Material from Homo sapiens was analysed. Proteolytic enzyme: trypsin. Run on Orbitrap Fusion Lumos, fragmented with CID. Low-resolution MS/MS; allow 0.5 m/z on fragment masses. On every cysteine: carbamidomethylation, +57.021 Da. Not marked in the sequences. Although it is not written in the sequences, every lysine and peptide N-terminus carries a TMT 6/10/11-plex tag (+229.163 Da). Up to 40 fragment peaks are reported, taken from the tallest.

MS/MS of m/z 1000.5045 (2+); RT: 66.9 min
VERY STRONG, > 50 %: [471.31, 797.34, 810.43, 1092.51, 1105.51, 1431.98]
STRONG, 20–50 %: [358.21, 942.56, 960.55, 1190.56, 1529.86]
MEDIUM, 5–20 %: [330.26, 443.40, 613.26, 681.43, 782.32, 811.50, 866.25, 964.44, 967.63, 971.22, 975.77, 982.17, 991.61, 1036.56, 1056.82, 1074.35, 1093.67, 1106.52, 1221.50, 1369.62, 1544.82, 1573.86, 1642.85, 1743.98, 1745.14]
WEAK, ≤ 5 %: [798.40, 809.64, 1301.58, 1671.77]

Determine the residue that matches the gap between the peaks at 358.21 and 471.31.
Between the peaks lies a gap of 113.10, matching leucine or isoleucine (L/I), for which the residue mass is 113.08.

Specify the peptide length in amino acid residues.
The peptide is 16 residues long.

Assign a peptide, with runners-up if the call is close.
QLPLEPES(ph)PSGQVGPR
Confidence: 95%

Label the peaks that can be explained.
810.43: b5 | 1092.51: y11-H3PO4 | 797.34: y8 | 1105.51: b8-H3PO4 | 471.31: b2 | 1190.56: y11 | 358.21: b1 | 1529.86: y14 | 681.43: b4 | 1544.82: y15-H3PO4 | 991.61: precursor-H2O++ | 1036.56: b7 | 613.26: y6 | 1221.50: y12-H3PO4 | 443.40: a2 | 330.26: a1 | 1369.62: b10-H2O | 1106.52: b8-H3PO4 isotope | 1573.86: b13-H3PO4 | 1093.67: y11-H3PO4 isotope | 1642.85: y15 | 964.44: y9 | 811.50: b5 isotope | 1671.77: b13 | 798.40: y8 isotope | 1301.58: y12-H2O

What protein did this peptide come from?
MAP7 domain-containing protein 1 (MAP7D1, Q3KQU3), residues 63 to 78.

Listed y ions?
y6, y8, y9, y11, y14 and y15.

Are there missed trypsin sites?
Zero missed sites.

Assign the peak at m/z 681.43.
m/z 681.43 is due to b4, that is, the first 4 residues (QLPL), charge 1+.